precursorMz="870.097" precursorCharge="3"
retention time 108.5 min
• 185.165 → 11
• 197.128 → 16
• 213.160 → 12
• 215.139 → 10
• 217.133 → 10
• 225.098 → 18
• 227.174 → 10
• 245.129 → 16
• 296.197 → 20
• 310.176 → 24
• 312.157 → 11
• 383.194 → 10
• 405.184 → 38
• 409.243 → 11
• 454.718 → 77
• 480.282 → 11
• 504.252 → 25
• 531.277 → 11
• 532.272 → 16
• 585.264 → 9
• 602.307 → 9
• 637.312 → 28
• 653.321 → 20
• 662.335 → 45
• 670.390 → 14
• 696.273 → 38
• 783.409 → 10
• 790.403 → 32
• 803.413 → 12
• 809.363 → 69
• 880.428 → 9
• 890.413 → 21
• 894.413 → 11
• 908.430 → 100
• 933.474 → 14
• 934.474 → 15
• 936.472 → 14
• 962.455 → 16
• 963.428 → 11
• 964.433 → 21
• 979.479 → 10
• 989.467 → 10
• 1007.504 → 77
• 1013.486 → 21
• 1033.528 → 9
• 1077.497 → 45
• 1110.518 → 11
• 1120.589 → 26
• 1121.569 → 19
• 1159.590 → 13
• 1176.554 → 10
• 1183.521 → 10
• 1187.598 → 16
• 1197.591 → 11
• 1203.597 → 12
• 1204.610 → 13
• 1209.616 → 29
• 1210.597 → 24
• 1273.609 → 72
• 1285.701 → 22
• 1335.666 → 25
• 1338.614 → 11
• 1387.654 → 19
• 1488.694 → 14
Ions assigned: 185.17 is VI-CO internal, 197.13 is PV internal, 213.16 is VI internal, 215.14 is LT internal, 225.10 is b2, 310.18 is y2, 312.16 is PVD internal, 383.19 is PVDA internal, 405.18 is b7(2+), 409.24 is y3, 454.72 is b8(2+), 480.28 is y4, 504.25 is b9(2+), 602.31 is b11-H2O(2+), 637.31 is y11(2+), 696.27 is b6, 809.36 is b7, 880.43 is a8, 890.41 is b8-H2O, 908.43 is b8, 962.46 is y8, 1007.50 is b9, 1077.50 is y9, 1120.59 is b10, 1176.55 is y10, 1203.60 is b11-H2O, 1204.61 is b11-H2O isotope, 1209.62 is y11-CH4SO, 1273.61 is y11, 1335.67 is b12, 1387.65 is y12, 1488.69 is y13
Best candidate: HSPDC[Carbamidomethyl]VIVVLTNPVDAM[Oxidation]TYAVYK [99%]
Mods: carbamidomethylation on C5 and oxidation on M17; Elemental formula: C116H182N28O36S2; Calculated monoisotopic mass: 2607.2713 Da; Matched intensity: 65%; Bond coverage: 14 of 22; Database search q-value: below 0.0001; Organism: Bacillus atrophaeus; Precursor neutral mass: 2607.269 Da; Order not shown by the fragments: H1-S2, P3-V6, A16-Y19, Y22-K23

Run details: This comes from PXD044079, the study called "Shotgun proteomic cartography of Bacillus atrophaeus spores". Species of origin: Bacillus atrophaeus ATCC 9372. The sample: strain: ATCC 9372; material: spores; extract: SDS-PAGE single band, trypsin digest. Digestion of the proteins employed trypsin. The peptides were measured on Q Exactive HF.